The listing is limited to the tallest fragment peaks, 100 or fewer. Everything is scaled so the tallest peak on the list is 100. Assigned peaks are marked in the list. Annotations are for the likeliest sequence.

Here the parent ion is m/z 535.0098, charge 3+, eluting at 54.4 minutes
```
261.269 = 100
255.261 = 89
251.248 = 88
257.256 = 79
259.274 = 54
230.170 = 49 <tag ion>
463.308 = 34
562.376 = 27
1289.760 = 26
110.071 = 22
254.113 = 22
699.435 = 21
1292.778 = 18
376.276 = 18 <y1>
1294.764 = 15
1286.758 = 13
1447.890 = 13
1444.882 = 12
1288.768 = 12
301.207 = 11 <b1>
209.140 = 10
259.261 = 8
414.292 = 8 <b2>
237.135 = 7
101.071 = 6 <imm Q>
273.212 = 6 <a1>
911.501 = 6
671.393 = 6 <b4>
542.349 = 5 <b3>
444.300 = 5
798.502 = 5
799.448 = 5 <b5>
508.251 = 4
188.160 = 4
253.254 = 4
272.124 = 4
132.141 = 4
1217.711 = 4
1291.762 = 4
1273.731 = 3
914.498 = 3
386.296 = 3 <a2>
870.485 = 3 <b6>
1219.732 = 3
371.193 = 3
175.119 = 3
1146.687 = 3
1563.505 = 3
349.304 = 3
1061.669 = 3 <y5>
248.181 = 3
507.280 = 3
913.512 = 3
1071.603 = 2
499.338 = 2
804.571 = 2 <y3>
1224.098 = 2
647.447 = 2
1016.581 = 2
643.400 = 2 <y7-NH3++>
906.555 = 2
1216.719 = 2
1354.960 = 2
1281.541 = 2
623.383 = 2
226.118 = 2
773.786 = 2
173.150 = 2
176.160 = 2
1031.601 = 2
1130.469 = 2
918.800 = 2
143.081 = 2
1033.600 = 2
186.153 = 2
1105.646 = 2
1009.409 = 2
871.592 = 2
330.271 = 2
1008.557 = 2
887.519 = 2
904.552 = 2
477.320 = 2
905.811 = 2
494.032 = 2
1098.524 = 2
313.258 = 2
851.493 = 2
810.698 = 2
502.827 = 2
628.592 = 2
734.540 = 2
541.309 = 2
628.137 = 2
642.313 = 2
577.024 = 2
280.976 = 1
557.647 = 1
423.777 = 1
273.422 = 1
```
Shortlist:
#1 (tmt)-AIQEQAK(tmt)K(tmt), probability 0.90
Elemental formula: C63[13C]12H130N15[15N]3O19
Monoisotopic mass: 1602.0073 Da
Precursor error: +0.2 ppm
Cleavages seen: 7 of 7
Species: Mytilus galloprovincialis
Stretches of unproven order: none

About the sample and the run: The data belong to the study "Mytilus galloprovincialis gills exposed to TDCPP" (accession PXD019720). Sample: Mytilus galloprovincialis. Conditions of this sample: run type: fraction series; material: gills; mixed conditions: control, solvent control (acetone) and TDCPP 10 µg/L at 7 and 28 days; extract: high pH reversed-phase peptide fraction; fraction: fraction 6. Peptides were produced with trypsin as the protease. Instrument | LTQ Orbitrap Elite.